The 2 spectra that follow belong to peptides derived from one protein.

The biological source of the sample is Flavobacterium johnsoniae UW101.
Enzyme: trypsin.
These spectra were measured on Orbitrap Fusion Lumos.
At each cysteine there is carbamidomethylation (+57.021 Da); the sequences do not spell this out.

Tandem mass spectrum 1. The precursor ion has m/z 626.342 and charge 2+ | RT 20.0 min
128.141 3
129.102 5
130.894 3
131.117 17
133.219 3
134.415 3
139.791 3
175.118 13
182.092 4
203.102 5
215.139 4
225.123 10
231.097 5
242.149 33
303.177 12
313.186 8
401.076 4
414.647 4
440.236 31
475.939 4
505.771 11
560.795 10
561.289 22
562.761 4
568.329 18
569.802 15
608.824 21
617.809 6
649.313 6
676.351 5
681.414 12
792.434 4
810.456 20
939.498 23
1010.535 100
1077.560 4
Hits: {"LQAEELKHQR": "99%"}
What each peak is:
* 175.12 = y1
* 303.18 = y2
* 440.24 = y3
* 568.33 = y4
* 681.41 = y5
* 810.46 = y6
* 939.50 = y7
* 1010.54 = y8
* 505.77 = y8++
* 569.80 = y9++
* 242.15 = b2
* 313.19 = b3
* 1077.56 = b9
* 560.80 = y9-H2O++
* 561.29 = y9-NH3++
* 225.12 = b2-NH3

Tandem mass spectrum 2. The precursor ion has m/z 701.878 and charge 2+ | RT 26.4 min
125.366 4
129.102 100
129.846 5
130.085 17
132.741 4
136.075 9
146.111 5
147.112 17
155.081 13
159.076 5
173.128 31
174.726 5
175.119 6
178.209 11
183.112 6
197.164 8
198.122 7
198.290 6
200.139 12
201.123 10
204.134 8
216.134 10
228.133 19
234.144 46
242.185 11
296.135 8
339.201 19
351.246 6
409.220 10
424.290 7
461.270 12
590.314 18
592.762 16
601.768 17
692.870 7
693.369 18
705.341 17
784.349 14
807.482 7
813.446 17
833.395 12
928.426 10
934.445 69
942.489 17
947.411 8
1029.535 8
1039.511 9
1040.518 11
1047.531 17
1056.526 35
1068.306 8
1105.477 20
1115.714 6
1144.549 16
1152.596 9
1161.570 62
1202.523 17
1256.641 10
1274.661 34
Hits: {"KLNLTQDENLSK": "99%"}
What each peak is:
* 147.11 = y1
* 234.14 = y2
* 461.27 = y4
* 590.31 = y5
* 705.34 = y6
* 833.40 = y7
* 934.45 = y8
* 1047.53 = y9
* 1161.57 = y10
* 1274.66 = y11
* 242.19 = b2
* 813.45 = b7
* 942.49 = b8
* 1056.53 = b9
* 1256.64 = b11
* 129.10 = y1-H2O
* 130.09 = y1-NH3
* 216.13 = y2-H2O
* 1144.55 = y10-NH3
* 339.20 = b3-NH3
* 1039.51 = b9-NH3
* 1152.60 = b10-NH3
* 692.87 = precursor-H2O++
* 693.37 = precursor-NH3++
* 200.14 = int(LN-CO)
* 228.13 = int(LN)
* 1040.52 = b9-NH3 isotope
Another precursor seems to contribute: TVPGTYSTDNYGK (2+), giving b2 201.12, y2 204.13, y7 784.35, y8 947.41, y10 1105.48, y11 1202.52

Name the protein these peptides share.
Response regulator receiver protein (Fjoh_3526, A5FE22).

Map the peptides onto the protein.
LQAEELKHQR (748-757), KLNLTQDENLSK (905-916).

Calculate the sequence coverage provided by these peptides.
22 out of 921 residues (2%).